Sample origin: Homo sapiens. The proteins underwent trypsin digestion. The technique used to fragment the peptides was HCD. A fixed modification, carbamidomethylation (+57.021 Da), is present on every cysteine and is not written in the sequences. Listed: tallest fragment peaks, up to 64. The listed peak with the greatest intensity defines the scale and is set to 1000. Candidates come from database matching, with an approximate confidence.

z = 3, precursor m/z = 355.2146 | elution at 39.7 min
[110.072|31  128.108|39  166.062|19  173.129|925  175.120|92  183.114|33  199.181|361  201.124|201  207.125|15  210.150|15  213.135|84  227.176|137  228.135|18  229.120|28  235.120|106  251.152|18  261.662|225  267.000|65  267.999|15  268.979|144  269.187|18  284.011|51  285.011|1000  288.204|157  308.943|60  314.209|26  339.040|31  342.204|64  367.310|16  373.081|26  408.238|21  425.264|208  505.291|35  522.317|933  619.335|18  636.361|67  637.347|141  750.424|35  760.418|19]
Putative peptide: SLLLN(deam)PHLR, probability 0.99
Modified residues: deamidation on N5; Elemental formula: C48H82N14O13; Monoisotopic mass: 1062.6186 Da; Error: +3.2 ppm; Matched intensity: 71%; Backbone bonds with an ion: 7 of 8; Protein: Zinc finger HIT domain-containing protein 3 (ZNHIT3, Q15649); Residues whose order the peaks leave open: S1-L2
Ion assignments:
| m/z | ion |
|---|---|
| 110.072 | Imm-H |
| 173.129 | a(2) |
| 175.120 | y(1) |
| 183.114 | b(2)-H2O |
| 199.181 | int LL-CO |
| 201.124 | b(2) |
| 207.125 | int PH-CO |
| 213.135 | y(3)^2 |
| 227.176 | int LL |
| 229.120 | int LN(deam) |
| 235.120 | int PH |
| 251.152 | int HL |
| 261.662 | y(4)^2 |
| 288.204 | y(2) |
| 314.209 | b(3) |
| 342.204 | int LLN(deam) |
| 408.238 | y(3)-NH3 |
| 425.264 | y(3) |
| 505.291 | y(4)-NH3 |
| 522.317 | y(4) |
| 637.347 | y(5) |
| 750.424 | y(6) |